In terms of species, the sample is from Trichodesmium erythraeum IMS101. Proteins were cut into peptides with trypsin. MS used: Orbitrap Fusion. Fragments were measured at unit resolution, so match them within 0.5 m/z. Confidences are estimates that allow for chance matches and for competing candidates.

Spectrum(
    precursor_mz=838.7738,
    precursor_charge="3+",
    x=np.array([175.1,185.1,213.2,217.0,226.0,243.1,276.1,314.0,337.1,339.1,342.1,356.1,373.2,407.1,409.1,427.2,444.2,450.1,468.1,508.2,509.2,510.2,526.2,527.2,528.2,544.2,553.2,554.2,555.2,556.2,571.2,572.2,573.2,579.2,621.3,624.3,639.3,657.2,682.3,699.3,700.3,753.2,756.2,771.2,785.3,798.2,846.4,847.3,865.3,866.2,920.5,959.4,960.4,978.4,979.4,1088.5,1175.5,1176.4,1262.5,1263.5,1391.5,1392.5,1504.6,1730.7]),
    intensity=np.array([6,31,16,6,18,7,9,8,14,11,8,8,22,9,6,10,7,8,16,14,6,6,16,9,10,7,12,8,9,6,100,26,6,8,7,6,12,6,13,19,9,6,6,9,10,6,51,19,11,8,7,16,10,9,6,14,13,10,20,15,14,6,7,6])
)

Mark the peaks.
175.1	y1+
185.1	a2+
213.2	b2+
276.1	y2+
314.0	a3+
342.1	b3+
356.1	y3-NH3+
373.2	y3+
526.2	b5-H2O+
544.2	b5+
553.2	y5-H2O+
571.2	y5+
572.2	y5+ iso1
639.3	b6-H2O+
657.2	b6+
682.3	y6-NH3+
699.3	y6+
700.3	y6+ iso1
753.2	y13++
785.3	b7+
846.4	y7+
847.3	y7+ iso1
865.3	y15++ or b8-NH3+
920.5	y16-H2O++
959.4	y8+
960.4	y8+ iso1
1088.5	y9+
1175.5	y10+
1176.4	y10+ iso1
1262.5	y11+
1263.5	y11+ iso1
1391.5	y12+
1392.5	y12+ iso1
1504.6	y13+

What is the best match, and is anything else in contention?
VIETTIQPQLESSELFQPTPTR [0.99]